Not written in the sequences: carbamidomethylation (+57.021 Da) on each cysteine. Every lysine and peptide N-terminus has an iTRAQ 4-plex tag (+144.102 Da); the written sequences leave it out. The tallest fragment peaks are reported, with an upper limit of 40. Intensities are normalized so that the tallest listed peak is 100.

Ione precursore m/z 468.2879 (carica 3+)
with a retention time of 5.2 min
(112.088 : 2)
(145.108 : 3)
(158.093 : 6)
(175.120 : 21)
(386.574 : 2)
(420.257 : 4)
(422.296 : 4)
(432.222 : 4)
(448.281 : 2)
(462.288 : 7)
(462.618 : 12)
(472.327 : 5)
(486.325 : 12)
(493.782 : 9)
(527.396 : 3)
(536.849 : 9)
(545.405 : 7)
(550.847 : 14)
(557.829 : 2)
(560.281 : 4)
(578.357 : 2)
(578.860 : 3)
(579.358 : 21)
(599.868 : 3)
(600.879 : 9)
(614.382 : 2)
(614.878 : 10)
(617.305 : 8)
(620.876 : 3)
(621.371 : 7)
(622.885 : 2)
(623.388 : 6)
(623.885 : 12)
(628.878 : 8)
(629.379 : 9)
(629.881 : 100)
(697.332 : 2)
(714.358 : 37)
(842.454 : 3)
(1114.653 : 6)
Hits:
#1 KKPGQEGAR 99%
Mods: only the fixed ones
Calculated monoisotopic mass: 1401.8418 Da
Share of listed intensity explained: 46%
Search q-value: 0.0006
Organism: Homo sapiens
Precursor neutral mass: 1401.842 Da
Ion assignments: 714.358 (y7); 175.120 (y1); 579.358 (b7++); 550.847 (b6++); 486.325 (b5++); 462.618 (parent-NH3+++); 614.878 (b8++); 493.782 (y8++); 617.305 (y6); 462.288 (parent-H2O+++); 158.093 (y1-NH3); 432.222 (y4); 422.296 (b4++); 560.281 (y5); 145.108 (whole tag); 112.088 (immonium R-NH3); 697.332 (y7-NH3)

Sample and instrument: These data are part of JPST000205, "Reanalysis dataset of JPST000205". Source species: Homo sapiens. Quantitative proteomics comparing a metastatic clone of the colorectal cancer cell line HCT116 with its non-metastatic parent clone. Samples were iTRAQ 4-plex labelled (metastatic: 116/117. Experimental condition: strain: HCT116; material: cells; health: colorectal cancer; itraq mix: metastatic clone (116, 117) vs non-metastatic parent clone (114, 115). The protein sample was treated with trypsin for digestion. Analysis was carried out on LTQ Orbitrap Velos.